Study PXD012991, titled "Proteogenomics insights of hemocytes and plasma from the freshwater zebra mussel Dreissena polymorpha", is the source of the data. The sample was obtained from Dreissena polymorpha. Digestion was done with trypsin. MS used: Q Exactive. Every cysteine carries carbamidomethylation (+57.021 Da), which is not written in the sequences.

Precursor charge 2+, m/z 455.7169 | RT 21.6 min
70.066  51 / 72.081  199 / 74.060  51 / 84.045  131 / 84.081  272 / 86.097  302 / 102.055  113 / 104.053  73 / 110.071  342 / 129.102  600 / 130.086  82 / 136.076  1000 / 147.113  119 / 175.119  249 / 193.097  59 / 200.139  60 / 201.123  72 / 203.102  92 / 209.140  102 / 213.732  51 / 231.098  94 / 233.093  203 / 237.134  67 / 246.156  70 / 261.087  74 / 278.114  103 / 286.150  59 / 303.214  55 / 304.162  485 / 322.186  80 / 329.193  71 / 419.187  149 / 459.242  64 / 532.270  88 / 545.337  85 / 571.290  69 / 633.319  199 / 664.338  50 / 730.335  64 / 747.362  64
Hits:
1. YNTIDER (99%)
PTMs: none
Elemental formula: C38H59N11O15
Calculated monoisotopic mass: 909.4192 Da
Explained intensity: 50%
Bonds covered: 6 of 6
From protein: ATP synthase subunit d, mitochondrial (DPMN_025155, A0A9D4LQS5)
Order not fixed by the main ion series: none
Fragment annotation:
70.066  51 unassigned / 72.081  199 unassigned / 74.060  51 immonium T / 84.045  131 immonium E-18 / 84.081  272 unassigned / 86.097  302 immonium L/I / 102.055  113 immonium E / 104.053  73 unassigned / 110.071  342 unassigned / 129.102  600 unassigned / 130.086  82 unassigned / 136.076  1000 immonium Y / 147.113  119 unassigned / 175.119  249 y1 / 193.097  59 unassigned / 200.139  60 unassigned / 201.123  72 unassigned / 203.102  92 unassigned / 209.140  102 unassigned / 213.732  51 unassigned / 231.098  94 unassigned / 233.093  203 unassigned / 237.134  67 unassigned / 246.156  70 unassigned / 261.087  74 b2-17 / 278.114  103 b2 / 286.150  59 y2-18 / 303.214  55 unassigned / 304.162  485 y2 / 322.186  80 unassigned / 329.193  71 unassigned / 419.187  149 y3 / 459.242  64 unassigned / 532.270  88 y4 / 545.337  85 unassigned / 571.290  69 unassigned / 633.319  199 y5 / 664.338  50 unassigned / 730.335  64 y6-17 / 747.362  64 y6